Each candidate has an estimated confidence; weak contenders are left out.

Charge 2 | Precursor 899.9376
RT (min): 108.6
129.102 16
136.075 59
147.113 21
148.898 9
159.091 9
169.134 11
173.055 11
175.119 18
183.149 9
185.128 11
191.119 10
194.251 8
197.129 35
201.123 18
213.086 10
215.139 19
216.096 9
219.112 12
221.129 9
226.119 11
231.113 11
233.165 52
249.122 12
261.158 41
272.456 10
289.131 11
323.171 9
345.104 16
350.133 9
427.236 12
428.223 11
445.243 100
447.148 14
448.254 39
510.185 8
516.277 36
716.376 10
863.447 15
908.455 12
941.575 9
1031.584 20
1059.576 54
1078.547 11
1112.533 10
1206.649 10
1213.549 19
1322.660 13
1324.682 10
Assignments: 129.102: y1-H2O, 147.113: y1, 173.055: b2, 261.158: y2, 345.104: b4, 427.236: y4-H2O, 428.223: y4-NH3, 445.243: y4, 516.277: y5, 716.376: y7, 863.447: y8, 1059.576: y10, 1206.649: y11
Possible identities:
1. GDGDFTFPVFTVAPSNK - very strong, 99%
Modified residues: none
Monoisotopic mass: 1797.8574 Da
Measured neutral mass: 1797.861 Da
Order not fixed by the main ion series: G1-D2, G3-D4, F5-T6, P8-V9, T11-V12, P14-S15

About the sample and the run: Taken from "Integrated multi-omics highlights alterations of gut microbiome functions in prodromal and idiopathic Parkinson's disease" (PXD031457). Multi-omics study (metagenomics, metatranscriptomics, metabolomics and metaproteomics) of fecal microbiomes from people with Parkinson's disease, people with idiopathic REM sleep behaviour disorder (a prodrome of Parkinson's disease) and healthy controls. These runs are label-free metaproteomics of stool samples, aimed at functional differences of the gut microbiome between the groups. Conditions of this sample: organism: human gut metagenome; material: feces. The protease here was trypsin. Which instrument? Q Exactive HF.